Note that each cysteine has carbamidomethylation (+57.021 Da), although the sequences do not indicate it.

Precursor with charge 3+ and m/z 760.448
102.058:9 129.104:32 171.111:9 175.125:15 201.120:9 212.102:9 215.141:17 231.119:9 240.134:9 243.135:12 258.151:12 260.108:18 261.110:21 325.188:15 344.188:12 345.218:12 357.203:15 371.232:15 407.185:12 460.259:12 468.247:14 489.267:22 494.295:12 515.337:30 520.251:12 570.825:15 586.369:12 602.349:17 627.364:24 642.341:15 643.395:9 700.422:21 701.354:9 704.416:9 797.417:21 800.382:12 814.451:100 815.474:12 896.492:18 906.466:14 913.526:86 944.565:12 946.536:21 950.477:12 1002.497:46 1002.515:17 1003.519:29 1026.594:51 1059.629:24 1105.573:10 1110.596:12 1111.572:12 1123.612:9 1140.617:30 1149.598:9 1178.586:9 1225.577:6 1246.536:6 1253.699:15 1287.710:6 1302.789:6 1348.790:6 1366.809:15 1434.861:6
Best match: KVGSLLGNSGLNLLVNNAGIVAR, high, 90%
Modified residues: none | Calculated monoisotopic mass: 2278.3121 Da | Explained intensity: 43% | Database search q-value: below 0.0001 | Observed mass: 2278.322 Da | Stretches of unproven order: K1-G10, G19-I20, V21-R23
Annotation: y3+ = 345.22, internal GSLL = 371.23, y5+ = 515.34, b12++ = 570.83, y6+ = 586.37, b13++ = 627.36, y7+ = 700.42, y8-NH3+ = 797.42, y8+ = 814.45, b10-NH3+ = 896.49, b10+ = 913.53, b11+ = 1026.59, b12-NH3+ = 1123.61, b12+ = 1140.62, b13+ = 1253.70, b14-H2O+ = 1348.79, b14+ = 1366.81

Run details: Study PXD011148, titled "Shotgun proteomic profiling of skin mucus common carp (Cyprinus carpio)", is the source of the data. The sample analysed here came from Cyprinus carpio. Conditions of this sample: material: skin mucus; treatment: Ichthyophthirius multifiliis exposure by cohabitation; time: 1 day post-exposure; group: exposed 1 day. The protease used was trypsin. The mass spectrometer was TripleTOF 5600.